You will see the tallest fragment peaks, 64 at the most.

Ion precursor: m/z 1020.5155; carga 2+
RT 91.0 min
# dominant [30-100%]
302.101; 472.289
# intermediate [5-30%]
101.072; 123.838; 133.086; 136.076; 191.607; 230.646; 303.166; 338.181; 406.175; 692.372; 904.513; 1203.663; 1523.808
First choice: YNQMTQAGIEIVGYPSIR
Certainty: 90%
Also possible: none close
Mods: none
Molecular formula: C90H142N24O28S
Calculated monoisotopic mass: 2039.0146 Da
Cleavages seen: 5 of 17
Source protein: ATP phosphoribosyltransferase regulatory subunit (hisZ, A0A3Q8C9W1)
Location: 114-131
Organism: Liquorilactobacillus hordei
Precursor neutral mass: 2039.016 Da
Order not fixed by the main ion series: Y1-Q3, M4-A7, G8-E10, I11-V12, G13-Y14, P15-R18
Peak assignments:
- y4, 472.289
- y6, 692.372
- y11, 1203.663
- b3, 406.175
- y8, 904.513
- imm(Y), 136.076
- imm(Q), 101.072

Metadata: Proteins were cut into peptides with trypsin. MS/MS on Q Exactive HF, fragmentation by HCD.